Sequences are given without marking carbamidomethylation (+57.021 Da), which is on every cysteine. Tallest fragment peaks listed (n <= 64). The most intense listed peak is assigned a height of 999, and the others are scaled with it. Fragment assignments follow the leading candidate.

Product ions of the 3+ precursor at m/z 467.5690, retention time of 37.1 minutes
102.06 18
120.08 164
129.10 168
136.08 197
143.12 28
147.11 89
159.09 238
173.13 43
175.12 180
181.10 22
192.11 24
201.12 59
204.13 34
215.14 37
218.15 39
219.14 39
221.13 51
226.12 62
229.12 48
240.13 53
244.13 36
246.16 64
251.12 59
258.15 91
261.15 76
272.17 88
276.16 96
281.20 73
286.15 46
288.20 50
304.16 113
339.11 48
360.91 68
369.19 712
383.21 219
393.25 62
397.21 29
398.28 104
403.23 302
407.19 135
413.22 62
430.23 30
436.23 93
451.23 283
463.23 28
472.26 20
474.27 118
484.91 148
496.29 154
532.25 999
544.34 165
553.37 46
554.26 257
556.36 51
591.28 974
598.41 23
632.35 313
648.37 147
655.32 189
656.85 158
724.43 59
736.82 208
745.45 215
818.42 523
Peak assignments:
147.11 y(1) +K
276.16 y(2) +E
407.19 y(3) +M
554.26 y(4) +F
655.32 y(5) +T
369.19 b(3) +RPD
532.25 b(4) +Y
129.10 y(1)-18
258.15 y(2)-18
102.06 immonium E
120.08 immonium F
136.08 immonium Y
Peptide call: RPDYITTFMEK
Confidence: 99%
Next best: n/a
Matched intensity: 33% | Backbone bonds with an ion: 7 of 10 | Observed mass: 1399.685 Da | Order not shown by the fragments: R1-D3, I5-T6

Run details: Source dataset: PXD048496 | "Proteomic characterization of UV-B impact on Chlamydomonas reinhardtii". Biological source: Chlamydomonas reinhardtii. Conditions of this sample: material: cells, membrane-enriched pellet; treatment: UV-B; time: 16 h; medium: High Salt Medium. Protein digestion was performed with trypsin. Mass spectrometer used: Q Exactive HF.